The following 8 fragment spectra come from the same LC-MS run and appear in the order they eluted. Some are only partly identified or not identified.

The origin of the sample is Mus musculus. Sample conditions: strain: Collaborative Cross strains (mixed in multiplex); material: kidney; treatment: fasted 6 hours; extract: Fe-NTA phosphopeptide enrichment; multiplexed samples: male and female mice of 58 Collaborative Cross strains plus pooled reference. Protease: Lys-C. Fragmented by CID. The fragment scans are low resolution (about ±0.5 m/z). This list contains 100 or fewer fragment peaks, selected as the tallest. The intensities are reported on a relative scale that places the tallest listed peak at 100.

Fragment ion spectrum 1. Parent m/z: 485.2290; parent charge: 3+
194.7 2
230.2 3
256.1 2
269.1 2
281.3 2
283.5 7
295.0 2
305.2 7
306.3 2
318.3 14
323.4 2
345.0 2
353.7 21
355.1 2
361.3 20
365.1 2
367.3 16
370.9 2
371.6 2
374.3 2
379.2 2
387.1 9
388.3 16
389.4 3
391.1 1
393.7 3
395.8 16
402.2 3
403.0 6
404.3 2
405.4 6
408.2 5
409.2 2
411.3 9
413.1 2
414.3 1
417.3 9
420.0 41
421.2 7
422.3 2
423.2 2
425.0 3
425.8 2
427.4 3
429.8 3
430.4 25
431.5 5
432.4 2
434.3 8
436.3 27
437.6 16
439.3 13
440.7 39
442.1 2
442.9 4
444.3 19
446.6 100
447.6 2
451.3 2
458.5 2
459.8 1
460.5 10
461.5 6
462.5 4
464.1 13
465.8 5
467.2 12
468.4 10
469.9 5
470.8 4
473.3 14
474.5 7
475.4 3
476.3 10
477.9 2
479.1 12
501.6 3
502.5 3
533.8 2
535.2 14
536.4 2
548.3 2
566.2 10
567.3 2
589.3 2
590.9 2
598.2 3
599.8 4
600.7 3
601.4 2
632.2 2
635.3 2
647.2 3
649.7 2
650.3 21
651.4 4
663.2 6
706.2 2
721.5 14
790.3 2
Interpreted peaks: 566.2 = y2, 367.3 = y3 2+, 460.5 = y5 2+, 420.0 = b1, 535.2 = b2, 650.3 = b3, 721.5 = b4, 361.3 = b4 2+, 318.3 = y3-H3PO4 2+, 353.7 = y4-H3PO4 2+, 411.3 = y5-H3PO4 2+, 395.8 = b5-H3PO4 2+, 536.4 = b2 iso1, 567.3 = y2 iso1, 651.4 = b3 iso1
Peptide: [+304.2071]-DDDAS[+79.9663]DK[+304.2071] - 80%

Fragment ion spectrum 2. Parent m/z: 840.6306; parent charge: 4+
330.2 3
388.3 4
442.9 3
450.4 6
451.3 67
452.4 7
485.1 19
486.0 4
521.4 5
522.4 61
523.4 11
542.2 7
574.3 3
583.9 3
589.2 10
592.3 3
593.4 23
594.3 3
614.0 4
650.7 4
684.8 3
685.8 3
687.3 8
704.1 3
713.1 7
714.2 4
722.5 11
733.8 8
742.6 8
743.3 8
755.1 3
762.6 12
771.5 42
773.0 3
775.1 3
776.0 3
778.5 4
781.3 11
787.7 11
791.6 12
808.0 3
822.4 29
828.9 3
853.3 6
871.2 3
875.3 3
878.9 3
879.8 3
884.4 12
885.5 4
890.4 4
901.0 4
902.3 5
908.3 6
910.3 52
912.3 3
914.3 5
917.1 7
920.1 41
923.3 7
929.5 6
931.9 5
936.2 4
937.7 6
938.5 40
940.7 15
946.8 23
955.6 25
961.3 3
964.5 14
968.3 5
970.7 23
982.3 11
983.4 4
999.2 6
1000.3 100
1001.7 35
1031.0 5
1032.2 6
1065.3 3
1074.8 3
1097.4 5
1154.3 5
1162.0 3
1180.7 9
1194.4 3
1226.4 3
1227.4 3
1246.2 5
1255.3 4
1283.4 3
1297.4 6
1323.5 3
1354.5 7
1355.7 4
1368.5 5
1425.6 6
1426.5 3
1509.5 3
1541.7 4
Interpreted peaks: 451.3 = y1, 522.4 = y2, 593.4 = y3, 910.3 = y14 2+, 938.5 = y15 2+, 1031.0 = y17 2+, 1180.7 = y20 2+, 687.3 = b3, 1000.3 = b6, 1541.7 = b12, 1162.0 = b19 2+, 853.3 = b5-H2O, 982.3 = b6-H2O, 722.5 = y4 or b12-H3PO4 2+, 452.4 = y1 iso1, 523.4 = y2 iso1, 594.3 = y3 iso1
Peptide: [+304.2071]-NST[+79.9663]PSEPDSGQGPPAEEEEGEEEAAK[+304.2071] - 50% / [+304.2071]-NS[+79.9663]TPSEPDSGQGPPAEEEEGEEEAAK[+304.2071] - 45%

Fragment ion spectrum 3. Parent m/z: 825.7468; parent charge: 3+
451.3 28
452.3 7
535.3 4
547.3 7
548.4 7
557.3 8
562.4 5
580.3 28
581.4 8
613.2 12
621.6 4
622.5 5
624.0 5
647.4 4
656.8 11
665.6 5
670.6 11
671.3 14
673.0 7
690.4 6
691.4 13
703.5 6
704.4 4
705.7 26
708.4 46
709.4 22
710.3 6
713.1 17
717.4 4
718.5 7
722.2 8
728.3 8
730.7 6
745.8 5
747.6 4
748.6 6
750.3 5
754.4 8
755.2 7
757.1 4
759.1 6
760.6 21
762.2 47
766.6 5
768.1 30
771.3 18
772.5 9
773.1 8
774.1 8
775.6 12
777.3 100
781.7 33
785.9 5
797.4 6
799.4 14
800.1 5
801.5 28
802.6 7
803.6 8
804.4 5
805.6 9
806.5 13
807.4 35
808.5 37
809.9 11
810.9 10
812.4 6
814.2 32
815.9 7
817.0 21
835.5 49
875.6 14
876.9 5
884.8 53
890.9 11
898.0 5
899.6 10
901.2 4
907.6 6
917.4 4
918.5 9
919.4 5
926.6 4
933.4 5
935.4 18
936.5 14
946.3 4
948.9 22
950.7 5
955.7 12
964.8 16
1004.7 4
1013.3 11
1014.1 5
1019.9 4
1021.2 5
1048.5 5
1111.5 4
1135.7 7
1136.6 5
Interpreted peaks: 451.3 = y1, 580.3 = y2, 708.4 = y3, 807.4 = y4, 935.4 = y5, 1135.7 = y7, 964.8 = y14 2+, 547.3 = b2, 670.6 = b9 2+, 884.8 = b13 2+, 948.9 = b14 2+, 690.4 = y3-H2O, 691.4 = y3-NH3, 918.5 = y5-NH3, 775.6 = y11-H3PO4 2+, 557.3 = b8-H3PO4 2+, 785.9 = b12-H3PO4 2+, 899.6 = b14-H3PO4 2+, 771.3 = b4 or b11 2+, 452.3 = y1 iso1, 581.4 = y2 iso1, 709.4 = y3 iso1, 919.4 = y5-NH3 iso1, 1136.6 = y7 iso1
Peptide: [+304.2071]-LESHGSS[+79.9663]EESLQVQEK[+304.2071] - 50% / [+304.2071]-LESHGS[+79.9663]SEESLQVQEK[+304.2071] - 35% / [+304.2071]-LES[+79.9663]HGSSEESLQVQEK[+304.2071] - 10%

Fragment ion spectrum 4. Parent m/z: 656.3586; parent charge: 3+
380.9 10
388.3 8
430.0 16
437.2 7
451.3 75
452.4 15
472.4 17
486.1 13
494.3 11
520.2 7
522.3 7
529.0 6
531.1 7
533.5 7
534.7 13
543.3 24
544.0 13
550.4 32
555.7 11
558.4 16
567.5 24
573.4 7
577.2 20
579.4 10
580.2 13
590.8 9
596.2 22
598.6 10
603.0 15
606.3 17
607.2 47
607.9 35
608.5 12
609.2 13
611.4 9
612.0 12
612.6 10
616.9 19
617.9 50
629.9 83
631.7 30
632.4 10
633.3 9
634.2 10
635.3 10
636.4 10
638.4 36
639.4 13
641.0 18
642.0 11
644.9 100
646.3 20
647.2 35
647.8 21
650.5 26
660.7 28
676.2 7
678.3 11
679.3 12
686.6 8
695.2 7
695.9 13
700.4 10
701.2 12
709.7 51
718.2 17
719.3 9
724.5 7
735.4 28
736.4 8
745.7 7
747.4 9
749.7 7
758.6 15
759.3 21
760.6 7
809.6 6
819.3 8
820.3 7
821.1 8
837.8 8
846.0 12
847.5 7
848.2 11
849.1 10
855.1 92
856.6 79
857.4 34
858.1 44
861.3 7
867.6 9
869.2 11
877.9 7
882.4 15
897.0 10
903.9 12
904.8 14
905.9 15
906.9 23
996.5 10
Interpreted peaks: 451.3 = y1, 550.4 = y2, 678.3 = y3, 735.4 = y4, 882.4 = y5, 996.5 = y6, 543.3 = b6 2+, 616.9 = b7 2+, 760.6 = b4-H3PO4, 380.9 = b4-H3PO4 2+, 437.2 = b5-H3PO4 2+, 607.9 = b7-H2O 2+, 709.7 = b9 2+ or b10-H3PO4 2+, 452.4 = y1 iso1, 736.4 = y4 iso1
Peptide: [+304.2071]-TRS[+79.9663]EINFGQVK[+304.2071] - 85% / [+304.2071]-T[+79.9663]RSEINFGQVK[+304.2071] - 10%

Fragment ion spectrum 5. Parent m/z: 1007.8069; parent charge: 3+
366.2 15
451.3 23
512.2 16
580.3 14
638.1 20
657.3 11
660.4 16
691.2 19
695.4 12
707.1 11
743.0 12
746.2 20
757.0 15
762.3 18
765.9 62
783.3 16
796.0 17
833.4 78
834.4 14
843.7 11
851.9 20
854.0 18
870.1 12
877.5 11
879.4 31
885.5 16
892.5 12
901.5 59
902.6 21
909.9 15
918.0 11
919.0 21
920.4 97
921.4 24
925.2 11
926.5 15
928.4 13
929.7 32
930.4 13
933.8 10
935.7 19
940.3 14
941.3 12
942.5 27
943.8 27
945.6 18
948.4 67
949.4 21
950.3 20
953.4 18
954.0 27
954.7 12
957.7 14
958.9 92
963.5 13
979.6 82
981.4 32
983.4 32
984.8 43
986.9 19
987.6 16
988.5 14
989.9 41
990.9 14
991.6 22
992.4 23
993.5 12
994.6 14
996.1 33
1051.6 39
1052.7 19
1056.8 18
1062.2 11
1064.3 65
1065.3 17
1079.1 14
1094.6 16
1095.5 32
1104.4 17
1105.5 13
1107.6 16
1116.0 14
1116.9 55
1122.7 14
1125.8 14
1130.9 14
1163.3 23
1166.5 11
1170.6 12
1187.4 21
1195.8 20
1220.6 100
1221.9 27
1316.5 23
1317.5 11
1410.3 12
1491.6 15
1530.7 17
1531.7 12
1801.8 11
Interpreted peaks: 451.3 = y1, 580.3 = y2, 695.4 = y3, 1064.3 = y6, 1163.3 = y7, 1220.6 = y8, 660.4 = y9 2+, 1491.6 = y11, 746.2 = y11 2+, 796.0 = y12 2+, 918.0 = y14 2+, 953.4 = y15 2+, 1051.6 = y17 2+, 1095.5 = y18 2+, 1130.9 = y19 2+, 1166.5 = y20 2+, 691.2 = b3, 762.3 = b4, 833.4 = b5, 920.4 = b6, 1316.5 = b10, 1530.7 = b12, 765.9 = b12 2+, 851.9 = b14 2+, 1801.8 = b15, 901.5 = b15 2+, 929.7 = b16 2+, 979.6 = b17 2+, 879.4 = y5-H3PO4, 1170.6 = b9-NH3, 757.0 = b12-H2O 2+, 892.5 = b15-H2O 2+ or a6, 834.4 = b5 iso1, 921.4 = b6 iso1, 1065.3 = y6 iso1, 1317.5 = b10 iso1, 1531.7 = b12 iso1
Peptide: [+304.2071]-EEQAASPVAEDVGDVGVSS[+79.9663]DDEK[+304.2071] - 75% / [+304.2071]-EEQAASPVAEDVGDVGVS[+79.9663]SDDEK[+304.2071] - 25%

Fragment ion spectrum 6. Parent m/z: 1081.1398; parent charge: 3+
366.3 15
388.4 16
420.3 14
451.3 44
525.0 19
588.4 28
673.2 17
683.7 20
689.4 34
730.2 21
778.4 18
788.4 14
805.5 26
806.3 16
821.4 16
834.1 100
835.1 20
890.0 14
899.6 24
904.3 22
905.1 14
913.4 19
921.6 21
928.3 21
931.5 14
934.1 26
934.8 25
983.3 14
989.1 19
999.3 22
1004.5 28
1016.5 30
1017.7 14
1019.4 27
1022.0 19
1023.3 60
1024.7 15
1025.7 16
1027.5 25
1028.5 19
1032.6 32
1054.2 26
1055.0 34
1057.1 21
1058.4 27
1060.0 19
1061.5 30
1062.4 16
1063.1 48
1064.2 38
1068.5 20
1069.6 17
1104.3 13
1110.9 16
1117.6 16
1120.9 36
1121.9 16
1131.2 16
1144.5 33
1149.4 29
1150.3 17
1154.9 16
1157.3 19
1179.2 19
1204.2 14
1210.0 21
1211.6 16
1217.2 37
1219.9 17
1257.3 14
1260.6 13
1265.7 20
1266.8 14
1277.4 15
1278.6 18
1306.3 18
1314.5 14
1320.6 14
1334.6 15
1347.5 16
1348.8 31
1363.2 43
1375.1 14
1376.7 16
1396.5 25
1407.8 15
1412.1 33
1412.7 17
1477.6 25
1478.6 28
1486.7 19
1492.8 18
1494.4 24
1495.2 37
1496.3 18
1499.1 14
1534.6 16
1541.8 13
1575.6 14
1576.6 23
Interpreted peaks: 451.3 = y1, 588.4 = y2, 689.4 = y3, 525.0 = y6 2+, 1278.6 = y8, 805.5 = y11 2+, 834.1 = y12 2+, 934.1 = y14 2+, 1063.1 = y16 2+, 1120.9 = y17 2+, 1412.1 = y22 2+, 420.3 = b1, 1117.6 = b7, 1575.6 = b11, 1260.6 = y8-H2O, 1019.4 = b7-H3PO4, 1477.6 = b11-H3PO4, 788.4 = y4 or b11 2+, 1478.6 = b11-H3PO4 iso1
Peptide: [+304.2071]-DGS[+79.9663]EQTDEEAEGPFSDDEMVTHK[+304.2071] - 65% / [+304.2071]-DGSEQT[+79.9663]DEEAEGPFSDDEMVTHK[+304.2071] - 30%

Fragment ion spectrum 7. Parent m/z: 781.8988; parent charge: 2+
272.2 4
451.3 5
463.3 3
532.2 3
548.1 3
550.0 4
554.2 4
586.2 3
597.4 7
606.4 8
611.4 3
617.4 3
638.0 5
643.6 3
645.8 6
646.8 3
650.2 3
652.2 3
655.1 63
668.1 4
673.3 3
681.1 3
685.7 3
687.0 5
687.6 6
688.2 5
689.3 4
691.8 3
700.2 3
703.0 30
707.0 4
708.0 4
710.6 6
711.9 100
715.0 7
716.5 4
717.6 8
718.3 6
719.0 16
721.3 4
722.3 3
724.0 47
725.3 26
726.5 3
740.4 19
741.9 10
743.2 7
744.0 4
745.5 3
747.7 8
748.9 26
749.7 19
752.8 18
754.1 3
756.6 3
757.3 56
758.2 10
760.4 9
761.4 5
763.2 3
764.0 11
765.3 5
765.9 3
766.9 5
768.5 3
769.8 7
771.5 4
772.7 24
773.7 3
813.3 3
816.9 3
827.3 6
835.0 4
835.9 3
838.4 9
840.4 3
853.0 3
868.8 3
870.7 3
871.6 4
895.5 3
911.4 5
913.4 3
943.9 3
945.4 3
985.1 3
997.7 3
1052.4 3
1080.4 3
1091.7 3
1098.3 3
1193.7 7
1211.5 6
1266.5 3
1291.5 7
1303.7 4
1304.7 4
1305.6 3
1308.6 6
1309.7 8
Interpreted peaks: -
Peptide: unassigned

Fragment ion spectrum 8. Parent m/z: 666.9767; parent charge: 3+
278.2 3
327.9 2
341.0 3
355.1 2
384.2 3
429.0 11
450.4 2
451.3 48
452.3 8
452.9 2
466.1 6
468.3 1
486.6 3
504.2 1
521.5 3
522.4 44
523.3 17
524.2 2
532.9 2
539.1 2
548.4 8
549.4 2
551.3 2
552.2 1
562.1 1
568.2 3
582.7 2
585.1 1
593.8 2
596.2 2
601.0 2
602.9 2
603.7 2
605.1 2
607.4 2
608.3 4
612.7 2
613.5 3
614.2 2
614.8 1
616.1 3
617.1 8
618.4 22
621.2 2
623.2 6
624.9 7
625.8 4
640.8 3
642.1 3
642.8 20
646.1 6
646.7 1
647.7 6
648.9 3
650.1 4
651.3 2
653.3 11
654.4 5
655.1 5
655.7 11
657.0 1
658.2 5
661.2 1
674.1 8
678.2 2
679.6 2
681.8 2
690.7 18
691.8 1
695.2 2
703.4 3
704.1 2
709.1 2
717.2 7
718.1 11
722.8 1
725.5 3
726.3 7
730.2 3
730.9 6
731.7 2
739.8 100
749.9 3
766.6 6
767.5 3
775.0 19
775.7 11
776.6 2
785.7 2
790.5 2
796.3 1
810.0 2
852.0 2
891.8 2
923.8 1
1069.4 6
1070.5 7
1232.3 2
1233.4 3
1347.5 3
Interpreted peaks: 451.3 = y1, 522.4 = y2, 653.3 = y3, 1069.4 = b6, 674.1 = b8 2+, 739.8 = b9 2+, 775.0 = b10 2+, 429.0 = b5-H3PO4 2+, 624.9 = b8-H3PO4 2+, 690.7 = b9-H3PO4 2+, 452.3 = y1 iso1, 654.4 = y3 iso1
Peptide: [+304.2071]-YFDS[+79.9663]GDYNMAK[+304.2071] - 70% / [+304.2071]-Y[+79.9663]FDSGDYNMAK[+304.2071] - 30%